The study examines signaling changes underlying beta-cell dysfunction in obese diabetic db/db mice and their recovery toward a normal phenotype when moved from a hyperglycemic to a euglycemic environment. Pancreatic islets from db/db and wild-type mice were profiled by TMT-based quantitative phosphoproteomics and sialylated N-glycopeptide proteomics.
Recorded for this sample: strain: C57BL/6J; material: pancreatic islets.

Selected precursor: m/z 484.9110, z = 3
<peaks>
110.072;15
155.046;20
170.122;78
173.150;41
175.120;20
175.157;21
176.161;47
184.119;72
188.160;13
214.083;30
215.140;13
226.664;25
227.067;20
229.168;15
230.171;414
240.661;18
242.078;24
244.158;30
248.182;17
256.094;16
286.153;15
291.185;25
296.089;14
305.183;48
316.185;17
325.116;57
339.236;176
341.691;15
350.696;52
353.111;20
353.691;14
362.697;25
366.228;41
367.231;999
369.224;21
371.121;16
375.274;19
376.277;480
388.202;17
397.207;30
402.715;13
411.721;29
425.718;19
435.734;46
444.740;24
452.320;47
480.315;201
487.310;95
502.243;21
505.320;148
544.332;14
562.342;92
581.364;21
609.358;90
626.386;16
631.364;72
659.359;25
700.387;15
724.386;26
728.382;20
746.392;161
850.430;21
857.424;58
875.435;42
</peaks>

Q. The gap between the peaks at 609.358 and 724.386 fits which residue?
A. The step is 115.028; aspartate (D) has residue mass 115.027 and matches it.

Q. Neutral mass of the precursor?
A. First m/z − 1.00728, then × 3: 1451.711 Da.

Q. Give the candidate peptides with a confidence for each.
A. (tmt)-HIEDS(ph)GEK(tmt)
Est. probability: 99%

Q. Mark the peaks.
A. 110.07 imm. H, 184.12 b1²⁺, 230.17 intact tag, 240.66 b2²⁺, 244.16 y2-H2O²⁺, 305.18 b3²⁺, 316.19 y4-H3PO4²⁺, 339.24 a1, 353.69 b4-H2O²⁺, 362.70 b4²⁺, 367.23 b1, 376.28 y1, 397.21 b5-H3PO4²⁺, 425.72 b6-H3PO4²⁺, 452.32 a2, 480.32 b2, 487.31 y2-H2O, 505.32 y2, 544.33 y3-H2O, 562.34 y3, 581.36 a3, 609.36 b3, 631.36 y4-H3PO4, 724.39 b4, 746.39 y5-H3PO4, 850.43 b6-H3PO4, 875.44 y6-H3PO4

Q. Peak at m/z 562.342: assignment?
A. m/z 562.342 represents y3, namely the last 3 residues (GEK), charge 1+.

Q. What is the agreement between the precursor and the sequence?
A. The m/z calculates to 484.9094, so the error is +3.3 ppm.

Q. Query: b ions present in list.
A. b1, b2, b3 and b4.